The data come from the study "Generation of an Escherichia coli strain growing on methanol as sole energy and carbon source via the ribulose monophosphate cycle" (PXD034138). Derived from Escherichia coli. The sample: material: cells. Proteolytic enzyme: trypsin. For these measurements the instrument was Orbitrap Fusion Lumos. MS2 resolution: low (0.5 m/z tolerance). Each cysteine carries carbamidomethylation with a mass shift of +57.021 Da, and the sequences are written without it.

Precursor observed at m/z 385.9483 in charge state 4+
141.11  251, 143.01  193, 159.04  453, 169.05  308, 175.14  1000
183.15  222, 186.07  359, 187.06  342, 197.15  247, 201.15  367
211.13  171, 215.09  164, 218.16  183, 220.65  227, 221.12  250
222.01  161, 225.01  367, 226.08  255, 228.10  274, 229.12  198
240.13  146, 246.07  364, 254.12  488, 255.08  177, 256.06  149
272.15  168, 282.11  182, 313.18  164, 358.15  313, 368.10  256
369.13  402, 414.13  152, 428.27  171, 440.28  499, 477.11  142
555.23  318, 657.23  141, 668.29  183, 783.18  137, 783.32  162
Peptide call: DASGTINVDIDHKR (highly likely, 90%)
PTMs: none
Calculated mass: 1539.7641 Da
Bond coverage: 4 of 13
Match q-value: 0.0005
Source protein: Protein YgiW (ygiW, P0ADU6)
Residues the ladder does not order: D1-V8, I10-D11, H12-K13
Matched peaks: 159.04 (a2), 169.05 (b2-H2O), 175.14 (y1), 220.65 (y3++), 246.07 (a3), 313.18 (b4-H2O), 414.13 (b5-H2O), 428.27 (b9-H2O++), 440.28 (y3), 555.23 (y4 or y9++), 668.29 (y5), 783.32 (y6)